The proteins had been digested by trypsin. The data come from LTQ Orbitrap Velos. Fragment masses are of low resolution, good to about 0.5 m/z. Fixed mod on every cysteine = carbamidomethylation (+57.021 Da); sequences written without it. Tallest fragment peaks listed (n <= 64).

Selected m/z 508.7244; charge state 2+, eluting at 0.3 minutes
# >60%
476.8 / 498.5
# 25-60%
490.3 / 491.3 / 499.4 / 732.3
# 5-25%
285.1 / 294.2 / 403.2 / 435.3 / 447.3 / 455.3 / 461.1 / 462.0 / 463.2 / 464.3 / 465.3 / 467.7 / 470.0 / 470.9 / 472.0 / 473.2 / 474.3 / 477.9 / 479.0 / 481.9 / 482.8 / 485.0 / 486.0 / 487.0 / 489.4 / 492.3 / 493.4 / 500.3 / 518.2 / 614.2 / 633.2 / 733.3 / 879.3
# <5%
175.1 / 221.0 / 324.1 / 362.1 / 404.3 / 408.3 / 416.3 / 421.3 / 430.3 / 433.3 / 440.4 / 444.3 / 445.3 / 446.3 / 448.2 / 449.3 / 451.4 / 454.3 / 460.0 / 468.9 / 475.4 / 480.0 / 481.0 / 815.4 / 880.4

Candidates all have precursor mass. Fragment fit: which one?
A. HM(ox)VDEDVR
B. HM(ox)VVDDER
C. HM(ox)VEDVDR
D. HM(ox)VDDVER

Option D: HM(ox)VDDVER.

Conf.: confident, 99%
Fragment annotation:
732.3: y6
403.2: y3
879.3: y7
733.3: y6+i
614.2: b5
285.1: b2
633.2: y5
518.2: y4
880.4: y7+i
175.1: y1
404.3: y3+i